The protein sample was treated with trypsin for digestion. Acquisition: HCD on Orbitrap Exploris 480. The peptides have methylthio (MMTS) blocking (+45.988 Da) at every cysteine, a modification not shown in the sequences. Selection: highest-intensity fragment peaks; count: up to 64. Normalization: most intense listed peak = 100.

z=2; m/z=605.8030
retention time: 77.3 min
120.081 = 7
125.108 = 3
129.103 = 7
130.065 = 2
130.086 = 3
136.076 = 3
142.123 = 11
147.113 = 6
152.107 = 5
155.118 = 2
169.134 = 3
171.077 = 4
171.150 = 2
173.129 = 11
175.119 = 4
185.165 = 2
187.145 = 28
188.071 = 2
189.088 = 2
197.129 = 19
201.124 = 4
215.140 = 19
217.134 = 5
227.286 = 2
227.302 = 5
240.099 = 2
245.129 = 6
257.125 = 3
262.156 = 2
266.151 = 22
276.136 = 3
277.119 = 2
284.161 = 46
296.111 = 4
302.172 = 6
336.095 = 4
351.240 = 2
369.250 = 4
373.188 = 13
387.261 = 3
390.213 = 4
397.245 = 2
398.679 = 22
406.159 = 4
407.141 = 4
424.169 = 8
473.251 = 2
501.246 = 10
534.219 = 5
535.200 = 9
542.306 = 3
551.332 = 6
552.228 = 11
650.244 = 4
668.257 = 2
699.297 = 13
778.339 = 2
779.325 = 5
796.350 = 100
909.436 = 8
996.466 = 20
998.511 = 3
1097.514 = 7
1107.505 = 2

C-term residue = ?
Lysine (K)

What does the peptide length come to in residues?
Number of residues: 10.

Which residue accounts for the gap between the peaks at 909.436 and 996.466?
With a residue mass of 87.032, serine (S) matches the gap of 87.030.

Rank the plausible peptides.
LTSLPFQQCK
Confidence: near certain, 99%

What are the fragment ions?
147.113: y1+
296.111: y2+
424.169: y3+
552.228: y4+
699.297: y5+
796.350: y6+
398.679: y6++
909.436: y7+
996.466: y8+
1097.514: y9+
215.140: b2+
302.172: b3+
129.103: y1-H2O+
130.086: y1-NH3+
406.159: y3-H2O+
407.141: y3-NH3+
534.219: y4-H2O+
535.200: y4-NH3+
779.325: y6-NH3+
197.129: b2-H2O+
284.161: b3-H2O+
397.245: b4-H2O+
187.145: a2+
171.077: int(TS-H2O)
173.129: int(SL-CO)
189.088: int(TS)
201.124: int(SL)
217.134: int(PF-CO)
245.129: int(PF)
257.125: int(QQ)
276.136: int(FQ)
373.188: int(PFQ)
501.246: int(PFQQ)
650.244: int(PFQQC)
120.081: imm(F)

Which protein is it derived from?
Nuclear transport factor 2B (NTF2B, Q9C7F5), residues 55 to 64; the same sequence is also encoded elsewhere (other genes: 1).

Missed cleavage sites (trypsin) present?
No missed cleavages.

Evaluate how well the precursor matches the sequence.
Theoretical m/z = 605.8016, thus error = +2.3 ppm.

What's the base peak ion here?
Peak m/z 796.350 -> y6+: the last 6 residues (PFQQCK), charge 1+.